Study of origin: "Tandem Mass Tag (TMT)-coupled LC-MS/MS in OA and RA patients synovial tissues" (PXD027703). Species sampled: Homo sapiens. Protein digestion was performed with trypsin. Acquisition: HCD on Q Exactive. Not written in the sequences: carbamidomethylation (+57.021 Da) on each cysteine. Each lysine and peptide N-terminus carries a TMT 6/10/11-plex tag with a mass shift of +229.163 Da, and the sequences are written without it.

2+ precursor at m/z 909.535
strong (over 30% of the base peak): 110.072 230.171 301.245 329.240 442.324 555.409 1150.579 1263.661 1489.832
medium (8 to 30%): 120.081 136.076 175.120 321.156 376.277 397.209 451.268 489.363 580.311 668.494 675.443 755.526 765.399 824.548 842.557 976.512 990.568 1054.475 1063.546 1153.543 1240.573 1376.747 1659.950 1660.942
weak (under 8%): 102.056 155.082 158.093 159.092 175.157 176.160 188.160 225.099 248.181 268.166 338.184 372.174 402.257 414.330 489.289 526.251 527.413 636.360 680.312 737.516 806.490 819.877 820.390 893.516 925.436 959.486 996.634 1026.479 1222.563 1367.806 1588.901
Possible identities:
1. VLLLSSPGLEELYR (confidence 99%)
Formula: C81[13C]4H141N18[15N]O24 | Calculated mass: 1817.0501 Da | Intensity explained: 69% | Backbone bonds with an ion: 11 of 13 | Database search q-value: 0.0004 | Source protein: Cell cycle and apoptosis regulator protein 2 (CCAR2, Q8N163) | Residues: 310-323 | Protein's organism: Homo sapiens | Precursor neutral mass: 1817.055 Da | Order not shown by the fragments: P7-G8, L9-E10
Fragment assignments:
m/z 102.056: imm. E
m/z 136.076: imm. Y
m/z 155.082: int(PG)
m/z 158.093: y1-NH3
m/z 175.120: y1
m/z 230.171: cleaved tag
m/z 268.166: int(PGL)
m/z 301.245: a1
m/z 321.156: y2-NH3
m/z 329.240: b1
m/z 338.184: y2
m/z 397.209: int(PGLE)
m/z 414.330: a2
m/z 442.324: b2
m/z 451.268: y3
m/z 526.251: int(PGLEE)
m/z 527.413: a3
m/z 555.409: b3
m/z 580.311: y4
m/z 668.494: b4
m/z 737.516: b5-H2O
m/z 755.526: b5
m/z 824.548: b6-H2O
m/z 842.557: b6
m/z 959.486: y8-NH3
m/z 976.512: y8
m/z 996.634: b8
m/z 1063.546: y9
m/z 1150.579: y10
m/z 1263.661: y11
m/z 1367.806: b11
m/z 1376.747: y12
m/z 1489.832: y13